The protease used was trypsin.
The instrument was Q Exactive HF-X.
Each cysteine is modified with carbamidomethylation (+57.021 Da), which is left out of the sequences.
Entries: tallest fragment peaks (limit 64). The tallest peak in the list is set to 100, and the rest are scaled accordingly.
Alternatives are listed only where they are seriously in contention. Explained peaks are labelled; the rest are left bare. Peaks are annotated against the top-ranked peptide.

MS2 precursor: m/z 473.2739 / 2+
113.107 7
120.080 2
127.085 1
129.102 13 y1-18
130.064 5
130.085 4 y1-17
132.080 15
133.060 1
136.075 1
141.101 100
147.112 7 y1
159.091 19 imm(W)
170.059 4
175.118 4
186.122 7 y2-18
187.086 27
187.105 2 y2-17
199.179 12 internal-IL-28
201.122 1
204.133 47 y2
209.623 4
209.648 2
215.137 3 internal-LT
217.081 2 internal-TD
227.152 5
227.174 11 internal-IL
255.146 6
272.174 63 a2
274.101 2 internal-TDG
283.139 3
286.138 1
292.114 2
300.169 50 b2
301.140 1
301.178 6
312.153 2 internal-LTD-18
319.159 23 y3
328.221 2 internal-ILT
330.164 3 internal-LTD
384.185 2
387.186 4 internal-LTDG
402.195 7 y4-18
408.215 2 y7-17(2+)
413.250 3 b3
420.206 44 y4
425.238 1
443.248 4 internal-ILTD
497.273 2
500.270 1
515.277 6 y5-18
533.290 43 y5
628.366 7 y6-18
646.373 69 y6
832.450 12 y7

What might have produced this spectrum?
LWILTDGK, very strong

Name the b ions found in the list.
b2 and b3.

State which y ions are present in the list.
y1, y2, y3, y4, y5, y6 and y7.

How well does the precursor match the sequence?
Taking 473.2738 as the calculated m/z, the error equals +0.1 ppm.